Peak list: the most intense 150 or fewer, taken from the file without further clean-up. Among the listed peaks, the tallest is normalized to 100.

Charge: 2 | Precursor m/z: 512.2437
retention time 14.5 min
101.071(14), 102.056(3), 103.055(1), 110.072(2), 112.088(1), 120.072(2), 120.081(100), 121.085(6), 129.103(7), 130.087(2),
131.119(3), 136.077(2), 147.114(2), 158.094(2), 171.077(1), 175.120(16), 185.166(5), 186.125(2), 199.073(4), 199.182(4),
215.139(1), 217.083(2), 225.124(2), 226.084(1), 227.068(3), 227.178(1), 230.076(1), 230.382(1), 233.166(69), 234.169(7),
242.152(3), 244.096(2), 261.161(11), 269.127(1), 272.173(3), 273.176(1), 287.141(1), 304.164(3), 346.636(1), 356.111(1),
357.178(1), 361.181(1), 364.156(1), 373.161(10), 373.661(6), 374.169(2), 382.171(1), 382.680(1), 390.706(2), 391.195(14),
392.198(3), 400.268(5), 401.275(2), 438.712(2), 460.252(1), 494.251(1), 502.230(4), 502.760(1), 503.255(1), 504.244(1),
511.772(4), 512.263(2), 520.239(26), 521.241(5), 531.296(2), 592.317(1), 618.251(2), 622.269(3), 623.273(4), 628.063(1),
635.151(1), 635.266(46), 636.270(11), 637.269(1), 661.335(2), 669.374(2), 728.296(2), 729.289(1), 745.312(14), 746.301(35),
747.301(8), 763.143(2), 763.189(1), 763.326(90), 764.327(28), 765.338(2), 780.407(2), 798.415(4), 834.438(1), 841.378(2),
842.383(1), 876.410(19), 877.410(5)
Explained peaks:
* 175.120 = y1
* 304.164 = y2
* 391.195 = y3
* 520.239 = y4
* 635.266 = y5
* 763.326 = y6
* 382.171 = y6²⁺
* 876.410 = y7
* 438.712 = y7²⁺
* 261.161 = b2
* 504.244 = b4
* 158.094 = y1-NH3
* 502.230 = y4-H2O
* 745.312 = y6-H2O
* 746.301 = y6-NH3
* 373.161 = y6-H2O²⁺
* 233.166 = a2
* 199.073 = int. ES-H2O
* 217.083 = int. ES
* 242.152 = int. LQ
* 244.096 = int. QD
* 357.178 = int. LQD
* 101.071 = Imm-Q
* 102.056 = Imm-E
* 112.088 = Imm-R-NH3
* 120.081 = Imm-F
* 121.085 = Imm-F isotope
* 234.169 = a2 isotope
* 373.661 = y6-H2O²⁺ isotope
* 392.198 = y3 isotope
* 521.241 = y4 isotope
* 636.270 = y5 isotope
* 637.269 = y5 2nd isotope
* 747.301 = y6-NH3 isotope
* 764.327 = y6 isotope
* 765.338 = y6 2nd isotope
* 877.410 = y7 isotope
Best hit: FLQDESER, 0.99
Modified residues: none; Error: +5.8 ppm; Share of listed intensity explained: 84%; Backbone bonds with an ion: 7 of 7; Protein: Large ribosomal subunit protein uL29m (MRPL4, P36517); Position in protein: 169-176; Residues the ladder does not order: none

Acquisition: Organism(s): Saccharomyces cerevisiae. Sample details: material: mitochondria; genotype: fmp40 deletion; method: Orbitrap Exploris 480, DDA positive mode. Digestion of the proteins employed trypsin. Method used for fragmentation: HCD.